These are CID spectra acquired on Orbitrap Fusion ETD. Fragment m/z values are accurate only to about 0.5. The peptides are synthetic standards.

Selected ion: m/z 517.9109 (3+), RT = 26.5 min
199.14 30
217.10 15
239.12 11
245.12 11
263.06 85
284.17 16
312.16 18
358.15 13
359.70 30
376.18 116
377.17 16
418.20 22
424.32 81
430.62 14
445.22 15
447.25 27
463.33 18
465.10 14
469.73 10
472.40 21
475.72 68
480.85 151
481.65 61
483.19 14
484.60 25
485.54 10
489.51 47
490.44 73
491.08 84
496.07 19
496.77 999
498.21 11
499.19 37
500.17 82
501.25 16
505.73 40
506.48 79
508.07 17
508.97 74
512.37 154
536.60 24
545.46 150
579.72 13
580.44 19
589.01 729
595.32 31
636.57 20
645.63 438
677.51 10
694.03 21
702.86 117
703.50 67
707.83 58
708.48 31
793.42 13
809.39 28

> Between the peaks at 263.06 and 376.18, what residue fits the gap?
Measured gap 113.12 versus residue mass 113.08: a match to leucine or isoleucine (L/I).

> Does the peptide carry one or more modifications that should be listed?
Yes, oxidation on M1.

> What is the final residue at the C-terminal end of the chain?
Arginine (R).

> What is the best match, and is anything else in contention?
M(+15.99)DLSELERDNTGR
Confidence: almost certain

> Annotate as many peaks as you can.
263.06 = b2 | 359.70 = y6(2+) | 376.18 = b3 | 377.17 = b3 M+1 | 424.32 = y7(2+) | 447.25 = y4 | 480.85 = y8(2+) | 545.46 = y9(2+) | 589.01 = y10(2+) | 645.63 = y11(2+) | 702.86 = y12(2+)

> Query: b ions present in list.
b2 and b3.

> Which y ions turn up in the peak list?
y4, y6, y7, y8, y9, y10, y11 and y12.

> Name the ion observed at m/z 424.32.
The signal at m/z 424.32 corresponds to y7(2+), namely the last 7 residues (ERDNTGR), charge 2+.